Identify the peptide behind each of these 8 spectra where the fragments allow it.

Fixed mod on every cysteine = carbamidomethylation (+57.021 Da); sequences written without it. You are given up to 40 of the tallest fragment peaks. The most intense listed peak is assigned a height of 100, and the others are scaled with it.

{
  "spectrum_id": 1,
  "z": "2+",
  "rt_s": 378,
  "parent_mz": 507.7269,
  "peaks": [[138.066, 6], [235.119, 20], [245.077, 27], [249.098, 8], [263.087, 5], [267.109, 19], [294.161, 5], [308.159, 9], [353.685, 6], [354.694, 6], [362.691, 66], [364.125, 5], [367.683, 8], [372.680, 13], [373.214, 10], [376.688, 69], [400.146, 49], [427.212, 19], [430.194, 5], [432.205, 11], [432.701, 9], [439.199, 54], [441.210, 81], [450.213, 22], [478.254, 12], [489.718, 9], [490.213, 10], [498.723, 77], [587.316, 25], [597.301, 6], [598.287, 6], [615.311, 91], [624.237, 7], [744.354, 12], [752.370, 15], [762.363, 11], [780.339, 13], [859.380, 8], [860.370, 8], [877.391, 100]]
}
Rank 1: HPRSHHED - very strong, 99%
Precursor mass error: -3.4 ppm
Intensity explained: 80%
Source protein: Filaggrin (FLG, P20930)
Taxon: Homo sapiens
Explained peaks: {"263.087": "y2", "400.146": "y3", "624.237": "y5", "780.339": "y6", "877.391": "y7", "439.199": "y7(2+)", "235.119": "b2", "478.254": "b4", "615.311": "b5", "308.159": "b5(2+)", "752.370": "b6", "376.688": "b6(2+)", "441.210": "b7(2+)", "245.077": "y2-H2O", "859.380": "y7-H2O", "860.370": "y7-NH3", "430.194": "y7-H2O(2+)", "597.301": "b5-H2O", "598.287": "b5-NH3", "367.683": "b6-H2O(2+)", "432.205": "b7-H2O(2+)", "432.701": "b7-NH3(2+)", "587.316": "a5", "498.723": "prec-H2O(2+)", "249.098": "HE-H2O internal", "267.109": "HE internal", "744.354": "PRSHHE internal"}

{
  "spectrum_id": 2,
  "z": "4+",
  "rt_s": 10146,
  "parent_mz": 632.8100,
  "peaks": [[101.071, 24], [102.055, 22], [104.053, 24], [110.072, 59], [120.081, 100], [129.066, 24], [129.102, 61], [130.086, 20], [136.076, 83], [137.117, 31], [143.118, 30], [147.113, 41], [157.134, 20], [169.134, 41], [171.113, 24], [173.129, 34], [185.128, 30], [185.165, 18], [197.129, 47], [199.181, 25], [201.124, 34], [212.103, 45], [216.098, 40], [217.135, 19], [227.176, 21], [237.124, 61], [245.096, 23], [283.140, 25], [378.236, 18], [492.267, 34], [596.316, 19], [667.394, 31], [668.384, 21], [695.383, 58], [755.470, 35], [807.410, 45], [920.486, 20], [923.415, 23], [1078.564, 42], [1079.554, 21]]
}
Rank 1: TNAVAHVDDMPN[Deamidated]ALSALSDLHAHK - strong, 85% or TNAVAHVDDMPNALSALSDLHAHK at M+1 - very weak, 5%
The 1 Da shift has two readings: isotope or deamidation.
Precursor mass error: -0.6 ppm
Intensity explained: 29%
Source protein: Hemoglobin subunit alpha (HBA1, P69905)
Taxon: Homo sapiens
Explained peaks (first sequence): {"147.113": "y1", "492.267": "y4", "807.410": "y7", "920.486": "y8", "1078.564": "y10", "216.098": "b2", "923.415": "b9", "129.102": "y1-H2O", "130.086": "y1-NH3", "104.053": "immonium M", "110.072": "immonium H"}

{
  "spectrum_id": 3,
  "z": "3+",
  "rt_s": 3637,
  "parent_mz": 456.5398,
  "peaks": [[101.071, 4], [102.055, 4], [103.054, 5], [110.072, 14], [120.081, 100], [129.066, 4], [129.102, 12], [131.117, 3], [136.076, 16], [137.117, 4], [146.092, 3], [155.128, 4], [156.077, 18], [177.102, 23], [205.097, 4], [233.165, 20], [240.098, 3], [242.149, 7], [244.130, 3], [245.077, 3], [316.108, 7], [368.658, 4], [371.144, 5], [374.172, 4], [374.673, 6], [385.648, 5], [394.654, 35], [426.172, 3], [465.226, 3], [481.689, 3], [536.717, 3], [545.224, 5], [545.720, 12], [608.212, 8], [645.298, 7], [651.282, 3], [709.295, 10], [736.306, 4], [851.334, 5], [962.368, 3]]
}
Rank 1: FLQQDKYECH - very strong, 99%
Precursor mass error: -0.0 ppm
Intensity explained: 62%
Source protein: HLA class II histocompatibility antigen, DR beta 5 chain (HLA-DRB5, Q30154)
Taxon: Homo sapiens
Explained peaks: {"156.077": "y1", "316.108": "y2", "608.212": "y4", "736.306": "y5", "368.658": "y5(2+)", "851.334": "y6", "426.172": "y6(2+)", "962.368": "y7-NH3", "481.689": "y7-NH3(2+)", "545.224": "y8-H2O(2+)", "545.720": "y8-NH3(2+)", "233.165": "a2", "242.149": "LQ internal", "244.130": "DK internal", "101.071": "immonium Q", "102.055": "immonium E", "110.072": "immonium H", "120.081": "immonium F", "136.076": "immonium Y"}

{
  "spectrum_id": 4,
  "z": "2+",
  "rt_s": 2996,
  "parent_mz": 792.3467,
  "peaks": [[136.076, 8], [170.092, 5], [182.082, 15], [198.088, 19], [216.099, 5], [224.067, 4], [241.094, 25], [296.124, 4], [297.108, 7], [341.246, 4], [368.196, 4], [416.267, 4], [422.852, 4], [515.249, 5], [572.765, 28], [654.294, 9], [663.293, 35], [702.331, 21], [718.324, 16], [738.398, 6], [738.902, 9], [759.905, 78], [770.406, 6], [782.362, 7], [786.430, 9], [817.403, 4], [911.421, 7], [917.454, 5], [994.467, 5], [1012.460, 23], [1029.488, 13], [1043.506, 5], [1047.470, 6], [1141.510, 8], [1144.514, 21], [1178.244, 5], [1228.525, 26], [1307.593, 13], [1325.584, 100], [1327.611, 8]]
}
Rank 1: [Carbamyl]-SQPSETERLTDDY - very strong, 99%
Precursor mass error: +2.6 ppm
Intensity explained: 52%
Source protein: Integrin alpha-3 (ITGA3, P26006)
Taxon: Homo sapiens
Explained peaks: {"182.082": "y1", "297.108": "y2", "782.362": "y6", "911.421": "y7", "1012.460": "y8", "1141.510": "y9", "1228.525": "y10", "1325.584": "y11", "663.293": "y11(2+)", "994.467": "y8-H2O", "1307.593": "y11-H2O", "654.294": "y11-H2O(2+)", "718.324": "y12-H2O(2+)", "241.094": "b2-H2O", "136.076": "immonium Y"}

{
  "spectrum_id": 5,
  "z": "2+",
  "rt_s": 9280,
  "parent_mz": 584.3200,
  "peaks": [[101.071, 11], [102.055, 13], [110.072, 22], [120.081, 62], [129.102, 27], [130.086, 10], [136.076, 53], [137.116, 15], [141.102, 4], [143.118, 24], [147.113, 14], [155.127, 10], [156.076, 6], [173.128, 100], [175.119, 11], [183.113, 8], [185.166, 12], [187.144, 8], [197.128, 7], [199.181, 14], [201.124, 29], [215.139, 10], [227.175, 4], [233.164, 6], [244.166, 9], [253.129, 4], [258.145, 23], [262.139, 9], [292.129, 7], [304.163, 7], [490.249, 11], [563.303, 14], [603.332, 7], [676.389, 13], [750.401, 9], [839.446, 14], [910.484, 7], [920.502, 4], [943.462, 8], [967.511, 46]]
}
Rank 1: SLGAYISTLDK - very strong, 99%
Precursor mass error: +6.1 ppm
Intensity explained: 59%
Source protein: Pyridoxal-dependent decarboxylase domain-containing protein 1 (PDXDC1, Q6P996)
Taxon: Homo sapiens
Explained peaks: {"147.113": "y1", "262.139": "y2", "563.303": "y5", "676.389": "y6", "839.446": "y7", "910.484": "y8", "967.511": "y9", "201.124": "b2", "258.145": "b3", "129.102": "y1-H2O", "130.086": "y1-NH3", "183.113": "b2-H2O", "173.128": "a2", "187.144": "TL-CO internal", "197.128": "TL-H2O internal", "215.139": "TL internal", "292.129": "GAY internal", "136.076": "immonium Y"}

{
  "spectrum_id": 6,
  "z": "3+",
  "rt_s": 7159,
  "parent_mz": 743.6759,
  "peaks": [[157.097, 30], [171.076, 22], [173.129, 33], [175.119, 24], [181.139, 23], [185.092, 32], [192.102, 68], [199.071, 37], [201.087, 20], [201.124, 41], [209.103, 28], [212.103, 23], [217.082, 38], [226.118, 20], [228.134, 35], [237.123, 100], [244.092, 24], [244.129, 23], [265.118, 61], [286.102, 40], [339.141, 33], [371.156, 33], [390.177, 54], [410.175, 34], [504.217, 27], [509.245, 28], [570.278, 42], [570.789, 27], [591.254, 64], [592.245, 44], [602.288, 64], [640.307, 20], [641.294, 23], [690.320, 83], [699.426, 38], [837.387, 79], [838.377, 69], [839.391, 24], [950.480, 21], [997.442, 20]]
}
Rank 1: YTPSGQ[Deamidated]AGAAASESLFVSNHAY - moderate, 80% or YTPSGQAGAAASESLFVSNHAY at M+1 - very weak, 10%
The 1 Da shift has two readings: isotope or deamidation.
Source protein: Fructose-bisphosphate aldolase A (ALDOA, P04075)
Taxon: Homo sapiens
Explained peaks (first sequence): {"390.177": "y3", "504.217": "y4", "591.254": "y5", "690.320": "y6", "837.387": "y7", "950.480": "y8", "265.118": "b2", "237.123": "a2", "339.141": "SNH internal", "371.156": "PSGQ[Deamidated] internal", "410.175": "SNHA internal"}

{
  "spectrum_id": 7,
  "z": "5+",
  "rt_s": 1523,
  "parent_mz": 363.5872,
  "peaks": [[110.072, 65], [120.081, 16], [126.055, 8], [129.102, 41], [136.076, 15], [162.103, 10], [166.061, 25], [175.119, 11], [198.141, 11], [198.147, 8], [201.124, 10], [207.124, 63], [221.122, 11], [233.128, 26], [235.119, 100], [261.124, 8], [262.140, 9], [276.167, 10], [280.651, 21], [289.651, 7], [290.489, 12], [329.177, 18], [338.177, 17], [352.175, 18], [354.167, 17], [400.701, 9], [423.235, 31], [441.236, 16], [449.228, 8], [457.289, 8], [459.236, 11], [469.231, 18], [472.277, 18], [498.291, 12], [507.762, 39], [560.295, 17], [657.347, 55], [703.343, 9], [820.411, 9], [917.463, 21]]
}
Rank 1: PHPHPHPPPYPHFTR - very strong, 99%
Precursor mass error: +1.9 ppm
Intensity explained: 73%
Source protein: Scaffold attachment factor B2 (SAFB2, Q14151)
Taxon: Homo sapiens
Explained peaks: {"175.119": "y1", "276.167": "y2", "423.235": "y3", "560.295": "y4", "280.651": "y4(2+)", "657.347": "y5", "329.177": "y5(2+)", "820.411": "y6", "917.463": "y7", "459.236": "y7(2+)", "507.762": "y8(2+)", "235.119": "b2", "469.231": "b4", "703.343": "b6", "352.175": "b6(2+)", "400.701": "b7(2+)", "449.228": "b8(2+)", "207.124": "a2", "441.236": "a4", "233.128": "PY-CO internal", "261.124": "PY internal", "110.072": "immonium H", "120.081": "immonium F", "136.076": "immonium Y"}

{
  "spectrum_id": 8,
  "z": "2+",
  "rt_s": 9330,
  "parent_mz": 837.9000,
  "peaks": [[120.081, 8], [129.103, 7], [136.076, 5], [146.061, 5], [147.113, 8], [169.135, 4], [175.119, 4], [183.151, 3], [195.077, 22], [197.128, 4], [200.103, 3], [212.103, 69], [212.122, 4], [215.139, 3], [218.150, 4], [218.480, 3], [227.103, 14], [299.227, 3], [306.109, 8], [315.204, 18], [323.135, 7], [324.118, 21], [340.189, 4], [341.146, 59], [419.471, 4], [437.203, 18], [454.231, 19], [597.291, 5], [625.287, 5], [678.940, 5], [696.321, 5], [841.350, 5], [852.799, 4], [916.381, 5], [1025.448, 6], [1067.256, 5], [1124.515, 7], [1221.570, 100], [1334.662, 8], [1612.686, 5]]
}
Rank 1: NPELPVEEAAEDYAK - very strong, 99%
Precursor mass error: +4.2 ppm
Intensity explained: 80%
Source protein: 6-phosphogluconolactonase (PGLS, O95336)
Taxon: Homo sapiens
Explained peaks: {"147.113": "y1", "218.150": "y2", "625.287": "y5", "696.321": "y6", "1025.448": "y9", "1124.515": "y10", "1221.570": "y11", "1334.662": "y12", "212.103": "b2", "341.146": "b3", "454.231": "b4", "129.103": "y1-H2O", "195.077": "b2-NH3", "323.135": "b3-H2O", "324.118": "b3-NH3", "437.203": "b4-NH3", "169.135": "PV-CO internal", "197.128": "PV internal", "227.103": "PE internal", "340.189": "PEL internal", "597.291": "PVEEAA internal", "136.076": "immonium Y"}

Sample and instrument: The sample comes from Homo sapiens. Ions fragmented via HCD.